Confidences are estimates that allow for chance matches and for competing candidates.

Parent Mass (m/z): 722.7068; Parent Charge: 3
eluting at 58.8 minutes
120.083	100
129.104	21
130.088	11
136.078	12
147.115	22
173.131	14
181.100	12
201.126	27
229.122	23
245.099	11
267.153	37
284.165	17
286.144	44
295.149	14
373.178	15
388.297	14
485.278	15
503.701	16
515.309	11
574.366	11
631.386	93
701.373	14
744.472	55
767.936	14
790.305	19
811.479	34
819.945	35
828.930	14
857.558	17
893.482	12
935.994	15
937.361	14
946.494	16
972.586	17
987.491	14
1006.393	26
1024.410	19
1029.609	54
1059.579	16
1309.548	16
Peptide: M[Oxidation]PEEETGFSLGDLLGADKLK, probability 99%
PTMs: oxidation on M1 | Molecular formula: C94H152N22O34S | Bond coverage: 12 of 19 | Protein: 30S ribosomal protein S1 (rpfA, A0A1D2LUN4) | Species: Brochothrix thermosphacta | Residues whose order the peaks leave open: M1-P2, T6-G7, F8-S9, A16-D17, K18-L19
Peaks accounted for:
120.08,imm. F
129.10,y1-H2O
130.09,y1-NH3
147.12,y1
173.13,SL-CO internal
181.10,b2-CH4SO
201.13,SL internal
229.12,DL internal
245.10,b2
286.14,LGD internal
373.18,SLGD internal
388.30,y3
515.31,y10++
574.37,y5
631.39,y6
701.37,precursor-CH4SO+++
744.47,y7
767.94,y15++
790.31,b7
857.56,y8
972.59,y9
1006.39,b9-H2O
1024.41,b9
1029.61,y10
1309.55,b12

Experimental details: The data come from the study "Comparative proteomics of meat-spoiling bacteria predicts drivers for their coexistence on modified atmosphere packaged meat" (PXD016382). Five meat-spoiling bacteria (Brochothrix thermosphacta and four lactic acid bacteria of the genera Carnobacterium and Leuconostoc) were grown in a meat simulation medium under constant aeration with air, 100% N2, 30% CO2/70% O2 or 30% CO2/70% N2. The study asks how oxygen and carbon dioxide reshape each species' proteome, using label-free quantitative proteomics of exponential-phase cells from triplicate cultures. The sample: material: bacterial cells; medium: meat simulation medium; time: exponential growth phase. Digestion protease: trypsin. MS/MS on Q Exactive HF-X, fragmentation by HCD.